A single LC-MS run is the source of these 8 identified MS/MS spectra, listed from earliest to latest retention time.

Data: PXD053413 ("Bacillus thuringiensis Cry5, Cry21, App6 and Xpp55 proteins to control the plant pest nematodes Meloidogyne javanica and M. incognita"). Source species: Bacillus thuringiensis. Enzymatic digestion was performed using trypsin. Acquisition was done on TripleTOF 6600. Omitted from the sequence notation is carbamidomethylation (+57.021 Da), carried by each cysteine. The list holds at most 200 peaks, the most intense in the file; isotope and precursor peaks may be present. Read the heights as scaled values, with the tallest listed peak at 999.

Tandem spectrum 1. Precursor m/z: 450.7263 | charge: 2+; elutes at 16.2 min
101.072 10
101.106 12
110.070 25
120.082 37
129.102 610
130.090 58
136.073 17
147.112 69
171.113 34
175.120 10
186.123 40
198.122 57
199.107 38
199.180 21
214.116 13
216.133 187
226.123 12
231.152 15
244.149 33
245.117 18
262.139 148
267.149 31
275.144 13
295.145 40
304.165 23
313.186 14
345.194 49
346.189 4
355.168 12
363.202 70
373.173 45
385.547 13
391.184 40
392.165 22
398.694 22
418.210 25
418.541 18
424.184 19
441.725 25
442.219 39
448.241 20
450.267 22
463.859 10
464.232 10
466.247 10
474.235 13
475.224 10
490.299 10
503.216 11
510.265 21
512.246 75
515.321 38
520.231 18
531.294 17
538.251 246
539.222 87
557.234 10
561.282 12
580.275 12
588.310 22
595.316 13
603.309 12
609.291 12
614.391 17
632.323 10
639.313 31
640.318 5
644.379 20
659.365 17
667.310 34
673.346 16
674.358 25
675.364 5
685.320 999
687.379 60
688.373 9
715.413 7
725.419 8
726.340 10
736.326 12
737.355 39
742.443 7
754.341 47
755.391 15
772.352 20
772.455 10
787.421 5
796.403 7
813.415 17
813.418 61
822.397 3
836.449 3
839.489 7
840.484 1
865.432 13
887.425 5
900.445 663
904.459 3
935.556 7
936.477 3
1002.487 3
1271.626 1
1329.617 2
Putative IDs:
1) SKFFEDK, probability 0.99
Modified residues: none
Molecular formula: C42H61N9O13
Explained intensity: 74%
Order not shown by the fragments: none
Marked peaks: immonium K = 101.106, immonium F = 120.082, y1-H2O = 129.102, y1 = 147.112, b2-H2O = 198.122, b2-NH3 = 199.107, b2 = 216.133, y2-NH3 = 245.117, y2 = 262.139, internal FF-CO = 267.149, internal FF = 295.145, b3-H2O = 345.194, b3 = 363.202, y3-H2O = 373.173, y3 = 391.184, y6-NH3^2 = 398.694, internal FFE = 424.184, precursor-H2O^2 = 441.725, precursor-NH3^2 = 442.219, b4 = 510.265, y4 = 538.251, b5 = 639.313, b5+i = 640.318, y5-H2O = 667.310, y5 = 685.320, a6 = 726.340, b6-H2O = 736.326, b6 = 754.341, y6 = 813.415, precursor = 900.445

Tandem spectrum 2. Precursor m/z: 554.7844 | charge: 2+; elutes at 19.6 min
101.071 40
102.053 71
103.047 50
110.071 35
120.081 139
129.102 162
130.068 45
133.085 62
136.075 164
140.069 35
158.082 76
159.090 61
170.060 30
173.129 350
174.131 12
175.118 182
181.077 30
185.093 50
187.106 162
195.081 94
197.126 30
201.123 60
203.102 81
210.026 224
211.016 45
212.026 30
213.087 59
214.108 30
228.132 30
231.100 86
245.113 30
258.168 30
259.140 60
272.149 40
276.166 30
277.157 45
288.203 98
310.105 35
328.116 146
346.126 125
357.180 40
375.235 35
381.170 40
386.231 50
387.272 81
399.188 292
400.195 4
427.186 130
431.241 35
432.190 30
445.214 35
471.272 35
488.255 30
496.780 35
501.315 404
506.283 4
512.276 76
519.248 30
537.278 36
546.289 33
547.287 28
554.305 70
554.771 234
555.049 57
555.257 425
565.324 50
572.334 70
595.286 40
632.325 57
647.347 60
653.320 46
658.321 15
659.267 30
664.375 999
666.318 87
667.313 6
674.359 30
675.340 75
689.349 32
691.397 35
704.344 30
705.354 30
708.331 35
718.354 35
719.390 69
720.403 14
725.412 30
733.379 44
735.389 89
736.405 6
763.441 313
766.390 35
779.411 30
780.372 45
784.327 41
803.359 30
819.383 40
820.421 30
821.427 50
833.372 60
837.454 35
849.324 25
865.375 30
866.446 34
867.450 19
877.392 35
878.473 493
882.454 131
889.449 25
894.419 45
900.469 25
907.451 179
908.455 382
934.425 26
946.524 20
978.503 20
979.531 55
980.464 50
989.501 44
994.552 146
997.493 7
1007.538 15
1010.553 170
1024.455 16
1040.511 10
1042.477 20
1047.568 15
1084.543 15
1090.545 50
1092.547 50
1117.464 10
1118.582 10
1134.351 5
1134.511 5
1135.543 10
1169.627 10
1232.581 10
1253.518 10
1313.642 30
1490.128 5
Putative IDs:
1) ETDVYNVLR, probability 0.99
Modified residues: none
Molecular formula: C48H77N13O17
Explained intensity: 34%
Order not shown by the fragments: none
Marked peaks: a1 = 102.053, immonium Y = 136.075, y1 = 175.118, a2 = 203.102, b2-H2O = 213.087, b2 = 231.100, y2 = 288.203, b3-H2O = 328.116, b3 = 346.126, y3 = 387.272, b4-H2O = 427.186, y4 = 501.315, y5-NH3 = 647.347, y5 = 664.375, y6 = 763.441, b7-H2O = 803.359, y7 = 878.473, y8 = 979.531

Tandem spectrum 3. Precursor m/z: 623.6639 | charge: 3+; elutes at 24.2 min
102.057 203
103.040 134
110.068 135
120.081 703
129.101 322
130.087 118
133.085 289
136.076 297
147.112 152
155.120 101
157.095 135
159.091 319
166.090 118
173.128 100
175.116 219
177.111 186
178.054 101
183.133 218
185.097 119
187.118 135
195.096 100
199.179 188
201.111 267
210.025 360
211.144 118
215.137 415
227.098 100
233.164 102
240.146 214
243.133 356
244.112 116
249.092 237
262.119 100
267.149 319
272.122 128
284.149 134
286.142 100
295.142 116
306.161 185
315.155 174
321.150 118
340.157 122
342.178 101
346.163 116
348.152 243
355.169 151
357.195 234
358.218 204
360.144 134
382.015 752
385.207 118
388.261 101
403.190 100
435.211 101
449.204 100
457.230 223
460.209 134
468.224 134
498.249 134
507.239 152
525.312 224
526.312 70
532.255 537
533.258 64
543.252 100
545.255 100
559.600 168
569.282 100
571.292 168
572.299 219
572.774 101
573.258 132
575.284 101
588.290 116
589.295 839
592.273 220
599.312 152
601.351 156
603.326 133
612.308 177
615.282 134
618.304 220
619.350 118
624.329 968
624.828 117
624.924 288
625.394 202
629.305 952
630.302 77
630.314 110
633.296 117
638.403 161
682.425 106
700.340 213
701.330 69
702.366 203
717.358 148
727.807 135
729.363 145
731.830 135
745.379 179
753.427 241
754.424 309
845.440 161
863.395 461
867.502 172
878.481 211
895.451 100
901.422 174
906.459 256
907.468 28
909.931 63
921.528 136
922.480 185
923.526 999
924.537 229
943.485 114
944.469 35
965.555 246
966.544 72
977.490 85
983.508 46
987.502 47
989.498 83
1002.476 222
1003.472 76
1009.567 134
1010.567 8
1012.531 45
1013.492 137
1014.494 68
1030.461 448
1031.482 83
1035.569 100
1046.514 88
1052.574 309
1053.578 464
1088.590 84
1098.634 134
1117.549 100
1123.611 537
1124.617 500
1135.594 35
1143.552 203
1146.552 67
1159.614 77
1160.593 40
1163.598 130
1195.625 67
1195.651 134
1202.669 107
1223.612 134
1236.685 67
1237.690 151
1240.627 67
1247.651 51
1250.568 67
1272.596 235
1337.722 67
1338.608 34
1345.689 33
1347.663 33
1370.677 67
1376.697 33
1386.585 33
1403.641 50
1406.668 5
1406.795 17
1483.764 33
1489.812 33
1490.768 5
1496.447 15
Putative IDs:
1) M[Oxidation]TVGDIIAEGIDIHGLAK, probability 0.90
Modified residues: oxidation on M1
Molecular formula: C81H137N21O27S
Explained intensity: 16%
Order not shown by the fragments: M1-T2, G4-I6, G10-I11, G15-A17
Marked peaks: y1-H2O = 129.101, y1-NH3 = 130.087, y1 = 147.112, b2 = 249.092, b3 = 348.152, y4 = 388.261, y5 = 525.312, y5+i = 526.312, b6-H2O = 615.282, b6 = 633.296, y6 = 638.403, y7 = 753.427, y9 = 923.526, y9+i = 924.537, y10 = 1052.574, y11 = 1123.611, y11+i = 1124.617, y12 = 1236.685

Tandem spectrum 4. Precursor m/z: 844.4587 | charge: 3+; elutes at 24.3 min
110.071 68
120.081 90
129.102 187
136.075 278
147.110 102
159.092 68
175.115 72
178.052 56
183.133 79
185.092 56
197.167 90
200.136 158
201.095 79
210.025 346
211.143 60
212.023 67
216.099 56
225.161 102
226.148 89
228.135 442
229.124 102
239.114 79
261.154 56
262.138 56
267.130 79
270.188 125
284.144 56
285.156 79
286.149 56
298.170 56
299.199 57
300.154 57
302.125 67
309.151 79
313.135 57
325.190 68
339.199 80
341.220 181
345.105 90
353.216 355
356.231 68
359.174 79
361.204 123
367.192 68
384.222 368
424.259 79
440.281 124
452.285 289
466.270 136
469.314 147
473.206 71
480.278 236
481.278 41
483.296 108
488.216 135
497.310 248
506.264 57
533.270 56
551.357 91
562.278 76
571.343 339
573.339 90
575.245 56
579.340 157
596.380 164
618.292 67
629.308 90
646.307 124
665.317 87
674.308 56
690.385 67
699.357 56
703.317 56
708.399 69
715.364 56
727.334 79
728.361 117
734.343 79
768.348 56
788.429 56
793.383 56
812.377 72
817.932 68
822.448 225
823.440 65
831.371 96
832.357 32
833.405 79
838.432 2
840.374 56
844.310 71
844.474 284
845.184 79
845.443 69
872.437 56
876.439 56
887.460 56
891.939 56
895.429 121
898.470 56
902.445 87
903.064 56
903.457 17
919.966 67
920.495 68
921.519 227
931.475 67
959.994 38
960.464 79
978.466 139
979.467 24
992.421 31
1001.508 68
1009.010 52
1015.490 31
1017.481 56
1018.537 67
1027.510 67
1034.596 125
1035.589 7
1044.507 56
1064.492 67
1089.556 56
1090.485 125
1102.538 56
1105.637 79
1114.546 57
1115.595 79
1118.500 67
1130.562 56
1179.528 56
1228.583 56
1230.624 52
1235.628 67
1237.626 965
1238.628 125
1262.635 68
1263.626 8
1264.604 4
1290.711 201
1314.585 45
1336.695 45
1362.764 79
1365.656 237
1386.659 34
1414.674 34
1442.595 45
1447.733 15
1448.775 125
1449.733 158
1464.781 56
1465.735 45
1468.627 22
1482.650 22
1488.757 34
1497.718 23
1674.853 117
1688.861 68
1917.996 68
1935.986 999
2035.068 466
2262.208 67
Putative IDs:
1) GVINIVPGFGESAGQALVNHPLVDK, probability 0.99
Modified residues: none
Molecular formula: C114H183N31O34
Explained intensity: 34%
Order not shown by the fragments: G1-I3, G8-F9, G10-E11, S12-A13, G14-Q15, P21-L22
Marked peaks: immonium H = 110.071, immonium F = 120.081, a2 = 129.102, y1 = 147.110, internal SAG = 216.099, y2 = 262.138, internal INI = 341.220, y3 = 361.204, b4-NH3 = 367.192, b4 = 384.222, a5 = 469.314, b5-NH3 = 480.278, b5-NH3+i = 481.278, internal PGFGE = 488.216, b5 = 497.310, y5 = 571.343, internal PGFGES = 575.245, b6-NH3 = 579.340, b6 = 596.380, y6-H2O = 690.385, y6 = 708.399, y16^2 = 817.932, y7 = 822.448, y18^2 = 919.966, y8 = 921.519, y19-NH3^2 = 959.994, y20-H2O^2 = 1009.010, y9 = 1034.596, y10 = 1105.637, y12 = 1290.711, y14 = 1448.775, y19-H2O = 1917.996, y19 = 1935.986, y20 = 2035.068, y22 = 2262.208

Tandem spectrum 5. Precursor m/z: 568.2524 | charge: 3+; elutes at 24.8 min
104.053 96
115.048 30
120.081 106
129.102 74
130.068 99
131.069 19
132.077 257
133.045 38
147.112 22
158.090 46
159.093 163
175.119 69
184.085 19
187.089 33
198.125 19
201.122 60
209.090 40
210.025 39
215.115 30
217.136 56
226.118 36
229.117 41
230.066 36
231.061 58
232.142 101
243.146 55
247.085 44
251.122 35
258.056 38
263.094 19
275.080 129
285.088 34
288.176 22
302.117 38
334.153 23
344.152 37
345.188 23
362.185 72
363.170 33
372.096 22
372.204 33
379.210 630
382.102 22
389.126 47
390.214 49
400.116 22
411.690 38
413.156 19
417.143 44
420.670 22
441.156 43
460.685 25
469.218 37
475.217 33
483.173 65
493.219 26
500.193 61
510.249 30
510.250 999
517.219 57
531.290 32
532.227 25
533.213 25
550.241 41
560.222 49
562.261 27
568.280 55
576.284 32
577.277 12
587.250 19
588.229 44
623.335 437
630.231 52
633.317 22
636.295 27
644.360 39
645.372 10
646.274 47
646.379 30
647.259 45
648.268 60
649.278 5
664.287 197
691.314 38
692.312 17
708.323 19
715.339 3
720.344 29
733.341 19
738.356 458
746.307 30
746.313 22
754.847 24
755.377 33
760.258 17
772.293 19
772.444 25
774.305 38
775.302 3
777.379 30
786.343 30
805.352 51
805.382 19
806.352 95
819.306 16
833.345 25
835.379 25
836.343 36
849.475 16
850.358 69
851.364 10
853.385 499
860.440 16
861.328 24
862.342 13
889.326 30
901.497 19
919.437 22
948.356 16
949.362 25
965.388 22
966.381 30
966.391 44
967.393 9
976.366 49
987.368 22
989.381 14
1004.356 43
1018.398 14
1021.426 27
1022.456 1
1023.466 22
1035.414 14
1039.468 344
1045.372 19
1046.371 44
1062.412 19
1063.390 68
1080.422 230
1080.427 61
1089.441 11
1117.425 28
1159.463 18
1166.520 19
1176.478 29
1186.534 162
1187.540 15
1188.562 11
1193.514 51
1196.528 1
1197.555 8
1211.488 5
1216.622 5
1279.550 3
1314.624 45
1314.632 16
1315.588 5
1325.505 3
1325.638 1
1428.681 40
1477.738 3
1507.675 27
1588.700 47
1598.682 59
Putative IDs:
1) NCNKFWDDLMFGR, probability 0.99
Modified residues: only the fixed ones
Molecular formula: C75H107N21O21S2
Explained intensity: 55%
Order not shown by the fragments: none
Marked peaks: immonium M = 104.053, immonium F = 120.081, y1-NH3 = 158.090, immonium W = 159.093, y1 = 175.119, internal DL-CO = 201.122, y2-NH3 = 215.115, internal DL = 229.117, internal DD = 231.061, y2 = 232.142, internal NK = 243.146, a2 = 247.085, b2-NH3 = 258.056, b2 = 275.080, internal FW = 334.153, y3-NH3 = 362.185, b3-NH3 = 372.096, y3 = 379.210, b3 = 389.126, internal NKF = 390.214, internal WDD = 417.143, y4-NH3 = 493.219, b4-NH3 = 500.193, y4 = 510.249, b4 = 517.219, internal CNKF = 550.241, precursor-H2O^3 = 562.261, internal KFWD = 577.277, y5 = 623.335, a5 = 636.295, b5-H2O = 646.274, b5-NH3 = 647.259, b5 = 664.287, y6-H2O = 720.344, y6 = 738.356, y12-NH3^2 = 786.343, b6-NH3 = 833.345, y7-H2O = 835.379, b6 = 850.358, b6+i = 851.364, y7 = 853.385, b7-NH3 = 948.356, b7 = 965.388, y8-NH3 = 1022.456, y8 = 1039.468, b8-H2O = 1062.412, b8-NH3 = 1063.390, b8 = 1080.422, b9-NH3 = 1176.478, y9 = 1186.534, y9+i = 1187.540, b9 = 1193.514, y10 = 1314.624, y11 = 1428.681, y12 = 1588.700

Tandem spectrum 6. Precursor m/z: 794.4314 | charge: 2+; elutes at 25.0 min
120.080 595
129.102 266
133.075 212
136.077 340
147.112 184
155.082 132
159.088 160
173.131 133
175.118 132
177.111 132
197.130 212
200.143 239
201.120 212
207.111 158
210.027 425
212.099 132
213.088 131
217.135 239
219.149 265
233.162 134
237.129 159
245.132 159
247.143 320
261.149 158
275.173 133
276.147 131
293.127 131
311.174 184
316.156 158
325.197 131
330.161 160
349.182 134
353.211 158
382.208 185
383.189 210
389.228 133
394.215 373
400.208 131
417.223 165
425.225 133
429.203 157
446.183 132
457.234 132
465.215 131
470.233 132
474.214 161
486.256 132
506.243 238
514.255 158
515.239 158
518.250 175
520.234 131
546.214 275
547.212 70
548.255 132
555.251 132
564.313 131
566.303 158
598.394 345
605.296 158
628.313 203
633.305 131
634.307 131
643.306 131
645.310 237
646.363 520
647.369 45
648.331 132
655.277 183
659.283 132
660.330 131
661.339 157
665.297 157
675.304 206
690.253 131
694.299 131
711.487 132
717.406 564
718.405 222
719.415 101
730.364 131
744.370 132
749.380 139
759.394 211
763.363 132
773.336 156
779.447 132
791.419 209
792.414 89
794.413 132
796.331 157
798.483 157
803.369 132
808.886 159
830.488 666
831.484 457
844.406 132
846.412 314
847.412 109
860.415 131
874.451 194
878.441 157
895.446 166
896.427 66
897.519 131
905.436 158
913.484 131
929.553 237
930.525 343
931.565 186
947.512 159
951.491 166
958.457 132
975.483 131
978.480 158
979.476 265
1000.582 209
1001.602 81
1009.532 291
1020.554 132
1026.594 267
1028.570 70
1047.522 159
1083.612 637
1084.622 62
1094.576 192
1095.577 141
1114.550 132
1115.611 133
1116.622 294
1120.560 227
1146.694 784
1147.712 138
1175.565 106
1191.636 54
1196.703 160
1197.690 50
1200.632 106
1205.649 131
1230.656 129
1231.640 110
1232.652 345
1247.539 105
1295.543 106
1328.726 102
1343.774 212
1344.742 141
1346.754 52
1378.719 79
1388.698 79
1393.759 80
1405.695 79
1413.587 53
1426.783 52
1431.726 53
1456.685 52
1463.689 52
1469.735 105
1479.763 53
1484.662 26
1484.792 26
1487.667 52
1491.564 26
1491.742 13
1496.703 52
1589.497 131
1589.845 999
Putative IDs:
1) MLLDDAVIAPVFQR, probability 0.99
Modified residues: none
Molecular formula: C72H118N18O20S
Explained intensity: 15%
Order not shown by the fragments: M1-L2, P10-Q13
Marked peaks: immonium F = 120.080, y1 = 175.118, a2 = 217.135, b2 = 245.132, y5 = 646.363, y5+i = 647.369, y6 = 717.406, y6+i = 718.405, y6+2i = 719.415, y7 = 830.488, y7+i = 831.484, y8 = 929.553, y9 = 1000.582, y10 = 1115.611, y11 = 1230.656

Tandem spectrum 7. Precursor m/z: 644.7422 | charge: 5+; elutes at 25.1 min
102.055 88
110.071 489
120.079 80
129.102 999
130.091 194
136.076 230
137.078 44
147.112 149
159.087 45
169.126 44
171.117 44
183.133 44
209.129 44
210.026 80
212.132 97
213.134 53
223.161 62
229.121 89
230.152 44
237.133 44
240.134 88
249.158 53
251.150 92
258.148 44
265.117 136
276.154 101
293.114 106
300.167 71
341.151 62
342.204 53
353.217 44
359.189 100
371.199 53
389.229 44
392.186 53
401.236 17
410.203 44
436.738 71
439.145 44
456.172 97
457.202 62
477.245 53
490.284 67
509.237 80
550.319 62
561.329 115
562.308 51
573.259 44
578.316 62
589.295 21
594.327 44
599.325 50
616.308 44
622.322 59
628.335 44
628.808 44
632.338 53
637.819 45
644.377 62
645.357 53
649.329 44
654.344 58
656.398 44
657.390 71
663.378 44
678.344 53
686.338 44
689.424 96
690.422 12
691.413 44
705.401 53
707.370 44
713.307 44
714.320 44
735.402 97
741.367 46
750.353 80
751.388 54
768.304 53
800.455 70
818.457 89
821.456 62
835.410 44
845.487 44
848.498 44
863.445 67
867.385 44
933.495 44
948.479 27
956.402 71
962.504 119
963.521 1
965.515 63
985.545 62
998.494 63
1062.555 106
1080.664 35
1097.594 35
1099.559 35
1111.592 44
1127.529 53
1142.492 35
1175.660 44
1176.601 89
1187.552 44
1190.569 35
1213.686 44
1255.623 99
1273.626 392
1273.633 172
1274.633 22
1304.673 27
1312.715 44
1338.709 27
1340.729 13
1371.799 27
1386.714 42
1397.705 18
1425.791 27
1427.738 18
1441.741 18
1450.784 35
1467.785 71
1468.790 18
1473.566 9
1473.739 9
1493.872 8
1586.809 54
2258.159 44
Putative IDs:
1) TKEYLDIVHLLLEEHLPNEDEKATLEK, probability 0.99
Modified residues: none
Molecular formula: C144H231N35O48
Explained intensity: 45%
Order not shown by the fragments: T1-K2, Y4-D6, L12-H15, P17-E19, T24-L25
Marked peaks: immonium E = 102.055, immonium H = 110.071, y1-H2O = 129.102, immonium Y = 136.076, immonium Y+i = 137.078, y1 = 147.112, b2 = 230.152, y4-NH3^2 = 237.133, y2-H2O = 258.148, y2 = 276.154, b3 = 359.189, internal PNED = 456.172, internal EHLP = 477.245, y4 = 490.284, internal LEEH = 509.237, y5 = 561.329, y11-NH3^2 = 628.808, b11^2 = 663.378, y6 = 689.424, y6+i = 690.422, internal PNEDEK = 713.307, b6 = 750.353, y7-H2O = 800.455, y7 = 818.457, b7 = 863.445, y8 = 933.495, b8 = 962.504, b16-NH3^2 = 965.515, b9 = 1099.559, y11-H2O = 1255.623, y11 = 1273.626, y11+i = 1274.633, y23-H2O^2 = 1340.729, y12 = 1386.714, y19 = 2258.159

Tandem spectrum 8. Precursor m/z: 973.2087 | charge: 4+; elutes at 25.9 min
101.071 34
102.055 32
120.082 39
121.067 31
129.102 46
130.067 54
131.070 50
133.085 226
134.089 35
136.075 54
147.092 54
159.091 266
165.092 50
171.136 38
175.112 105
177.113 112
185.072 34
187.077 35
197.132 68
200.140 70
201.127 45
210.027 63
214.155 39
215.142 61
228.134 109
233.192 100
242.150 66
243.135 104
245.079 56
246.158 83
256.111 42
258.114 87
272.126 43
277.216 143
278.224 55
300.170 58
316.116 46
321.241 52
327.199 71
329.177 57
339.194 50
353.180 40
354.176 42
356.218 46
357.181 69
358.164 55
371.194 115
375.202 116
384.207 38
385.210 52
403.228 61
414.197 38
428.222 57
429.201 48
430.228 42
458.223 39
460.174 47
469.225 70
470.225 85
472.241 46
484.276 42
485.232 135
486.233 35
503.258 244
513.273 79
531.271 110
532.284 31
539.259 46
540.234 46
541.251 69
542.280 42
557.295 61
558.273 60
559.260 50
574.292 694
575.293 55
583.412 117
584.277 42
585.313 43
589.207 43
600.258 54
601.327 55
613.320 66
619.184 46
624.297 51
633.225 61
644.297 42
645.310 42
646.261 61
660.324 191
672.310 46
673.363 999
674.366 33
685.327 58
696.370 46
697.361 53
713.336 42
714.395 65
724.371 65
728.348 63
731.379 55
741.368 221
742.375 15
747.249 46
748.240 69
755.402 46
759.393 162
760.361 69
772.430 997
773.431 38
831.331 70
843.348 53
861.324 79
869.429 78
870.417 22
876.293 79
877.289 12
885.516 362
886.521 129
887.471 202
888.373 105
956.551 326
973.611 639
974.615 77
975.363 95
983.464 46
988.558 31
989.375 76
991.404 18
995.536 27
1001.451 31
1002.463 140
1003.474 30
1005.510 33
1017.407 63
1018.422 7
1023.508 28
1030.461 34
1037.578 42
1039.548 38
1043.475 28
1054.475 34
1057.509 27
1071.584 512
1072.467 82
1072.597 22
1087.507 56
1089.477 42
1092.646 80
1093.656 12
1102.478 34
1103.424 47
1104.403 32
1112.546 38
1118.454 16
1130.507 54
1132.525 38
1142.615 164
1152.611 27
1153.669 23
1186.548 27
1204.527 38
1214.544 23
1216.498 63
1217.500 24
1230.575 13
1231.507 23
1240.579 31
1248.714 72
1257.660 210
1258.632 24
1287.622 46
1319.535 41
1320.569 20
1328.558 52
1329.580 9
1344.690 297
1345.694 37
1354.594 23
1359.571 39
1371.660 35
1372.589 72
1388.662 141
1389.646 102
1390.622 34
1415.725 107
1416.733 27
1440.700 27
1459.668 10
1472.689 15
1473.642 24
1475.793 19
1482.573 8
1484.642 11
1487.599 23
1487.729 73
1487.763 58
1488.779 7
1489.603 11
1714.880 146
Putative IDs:
1) TTSLQEVQDSDDADEIQIELEDASDAWLVVAQEAR, probability 0.90
Modified residues: none
Molecular formula: C163H257N43O67
Explained intensity: 50%
Order not shown by the fragments: T1-Q5, Q8-D9, S10-D11, D14-D22, A34-R35
Marked peaks: immonium Q = 101.071, immonium E = 102.055, immonium W = 159.091, internal VQ-CO = 200.140, internal LQ-CO = 214.155, internal VQ = 228.134, internal LQ = 242.150, internal EI = 243.135, internal DE = 245.079, y2 = 246.158, b3-H2O = 272.126, internal WL = 300.170, internal ADE = 316.116, internal LQE-H2O = 353.180, internal IEL = 356.218, internal DEI = 358.164, internal LQE = 371.194, y3 = 375.202, b4-H2O = 385.210, internal ADEI = 429.201, internal TSLQ = 430.228, internal SLQE = 458.223, internal EIQI = 484.276, internal QEVQ = 485.232, internal DAWL = 486.233, y4 = 503.258, b5-H2O = 513.273, b5 = 531.271, y5 = 574.292, y5+i = 575.293, b6 = 660.324, y6 = 673.363, y6+i = 674.366, b7-H2O = 741.368, b7-H2O+i = 742.375, y7-NH3 = 755.402, b7 = 759.393, y7 = 772.430, y7+i = 773.431, b8-H2O = 869.429, b8-NH3 = 870.417, y8 = 885.516, y8+i = 886.521, b9 = 1002.463, b9+i = 1003.474, y9 = 1071.584, b10-NH3 = 1072.467, y10 = 1142.615, b11 = 1204.527, y11 = 1257.660, b12 = 1319.535, y12 = 1344.690, y12+i = 1345.694, b13-H2O = 1372.589, b13 = 1390.622, y13 = 1415.725, y13+i = 1416.733, b14-H2O = 1487.599